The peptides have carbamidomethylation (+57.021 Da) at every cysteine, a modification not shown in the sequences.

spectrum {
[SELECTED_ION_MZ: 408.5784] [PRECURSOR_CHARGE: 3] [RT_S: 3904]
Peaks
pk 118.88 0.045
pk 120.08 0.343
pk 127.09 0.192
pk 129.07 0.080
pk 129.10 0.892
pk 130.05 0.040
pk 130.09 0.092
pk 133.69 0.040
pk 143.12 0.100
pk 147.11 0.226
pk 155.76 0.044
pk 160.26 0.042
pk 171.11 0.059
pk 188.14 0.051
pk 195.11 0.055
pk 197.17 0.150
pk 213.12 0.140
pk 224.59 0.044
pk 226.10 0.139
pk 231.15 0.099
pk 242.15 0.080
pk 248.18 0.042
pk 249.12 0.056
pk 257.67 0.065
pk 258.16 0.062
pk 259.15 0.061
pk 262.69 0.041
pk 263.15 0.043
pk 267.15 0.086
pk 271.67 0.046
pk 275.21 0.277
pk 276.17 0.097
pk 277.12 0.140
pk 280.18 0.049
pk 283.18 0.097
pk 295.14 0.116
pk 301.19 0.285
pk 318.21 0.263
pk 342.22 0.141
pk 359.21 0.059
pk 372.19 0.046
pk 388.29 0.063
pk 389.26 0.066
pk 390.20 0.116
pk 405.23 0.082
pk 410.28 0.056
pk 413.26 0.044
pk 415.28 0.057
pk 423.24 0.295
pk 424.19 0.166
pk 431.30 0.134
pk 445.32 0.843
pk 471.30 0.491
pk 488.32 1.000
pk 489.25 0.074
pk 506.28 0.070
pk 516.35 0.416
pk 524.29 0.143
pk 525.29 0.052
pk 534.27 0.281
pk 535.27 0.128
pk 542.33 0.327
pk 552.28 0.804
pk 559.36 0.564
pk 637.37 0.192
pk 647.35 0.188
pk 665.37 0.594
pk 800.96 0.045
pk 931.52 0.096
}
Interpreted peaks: 147.11 (y1), 318.21 (y2), 431.30 (y3), 488.32 (y4), 559.36 (y5), 280.18 (y5(2+)), 276.17 (b2), 423.24 (b3), 552.28 (b4), 665.37 (b5), 129.10 (y1-H2O), 130.09 (y1-NH3), 301.19 (y2-NH3), 471.30 (y4-NH3), 542.33 (y5-NH3), 271.67 (y5-NH3(2+)), 931.52 (y8-NH3), 258.16 (b2-H2O), 259.15 (b2-NH3), 405.23 (b3-H2O), 534.27 (b4-H2O), 647.35 (b5-H2O), 248.18 (a2), 524.29 (a4), 637.37 (a5), 129.07 (internal-AG), 143.12 (internal-GL-CO), 171.11 (internal-GL), 242.15 (internal-LAG), 249.12 (internal-FE-CO), 267.15 (internal-FF-CO), 277.12 (internal-FE), 295.14 (internal-FF), 342.22 (internal-GLK[Carbamyl]), 372.19 (internal-FEL-H2O), 390.20 (internal-FEL), 413.26 (internal-AGLK[Carbamyl]), 424.19 (internal-FFE), 120.08 (immonium F)
First choice: KFFELAGLK[Carbamyl]K
Posterior probability: 0.90
Mods: carbamylation on K9
Molecular formula: C59H94N14O14
Calculated mass: 1222.7074 Da
Precursor mass error: +4.9 ppm
Share of listed intensity explained: 72%
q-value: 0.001
Protein's organism: Pogona vitticeps
Neutral mass: 1222.713 Da

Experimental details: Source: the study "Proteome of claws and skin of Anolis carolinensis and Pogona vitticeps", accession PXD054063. Organisms in this study: Anolis carolinensis and Pogona vitticeps. Sample conditions: material: back skin. Peptides were generated by digestion with trypsin. Precursors were fragmented using HCD; instrument: Orbitrap Exploris 480.